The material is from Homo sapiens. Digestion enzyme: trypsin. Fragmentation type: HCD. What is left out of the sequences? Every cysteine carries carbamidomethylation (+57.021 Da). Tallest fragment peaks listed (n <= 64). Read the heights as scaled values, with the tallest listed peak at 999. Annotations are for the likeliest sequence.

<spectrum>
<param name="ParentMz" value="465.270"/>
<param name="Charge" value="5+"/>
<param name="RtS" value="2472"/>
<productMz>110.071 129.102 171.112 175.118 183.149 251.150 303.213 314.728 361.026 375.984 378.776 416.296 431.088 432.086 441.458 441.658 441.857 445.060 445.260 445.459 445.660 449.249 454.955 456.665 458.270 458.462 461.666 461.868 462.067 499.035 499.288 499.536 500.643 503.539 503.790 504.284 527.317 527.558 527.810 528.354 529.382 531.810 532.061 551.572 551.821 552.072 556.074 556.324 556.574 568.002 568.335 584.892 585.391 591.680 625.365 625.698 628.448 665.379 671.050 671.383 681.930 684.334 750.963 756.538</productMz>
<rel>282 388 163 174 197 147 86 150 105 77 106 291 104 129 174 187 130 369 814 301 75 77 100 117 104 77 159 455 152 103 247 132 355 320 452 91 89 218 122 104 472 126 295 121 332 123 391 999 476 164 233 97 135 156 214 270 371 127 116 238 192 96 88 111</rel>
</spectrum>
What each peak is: imm. H at 110.071; a(2) at 171.112; y(1) at 175.118; y(2) at 303.213; y(5)(2+) at 314.728; y(6)(2+) at 378.776; y(3) at 416.296; y(20)(5+) at 445.060; y(20)(5+) iso1 at 445.260; y(20)(5+) iso2 at 445.459; y(20)(5+) iso3 at 445.660; b(4) at 449.249; y(12)(3+) at 454.955; precursor-H2O(5+) at 461.666; precursor-NH3(5+) at 461.868; precursor-NH3(5+) iso1 at 462.067; y(13)(3+) at 500.643; y(9)(2+) at 528.354; y(4) at 529.382; y(15)(3+) at 568.002; y(15)(3+) iso1 at 568.335; y(10)(2+) at 584.892; y(10)(2+) iso1 at 585.391; y(16)(3+) at 591.680; y(17)(3+) at 625.365; y(17)(3+) iso1 at 625.698; y(5) at 628.448; y(18)(3+) at 671.050; y(18)(3+) iso1 at 671.383; y(12)(2+) at 681.930; y(6) at 756.538
Top candidate: TPLHTAAMHGHLEAVKVLLKR, very strong
Elemental formula: C104H176N32O26S | Source protein: Ankyrin repeat domain-containing protein 16 (ANKRD16, Q6P6B7) | Position in protein: 173-193 | Observed mass: 2321.314 Da | Order not shown by the fragments: P2-L3, A7-M8, G10-H11, E13-V15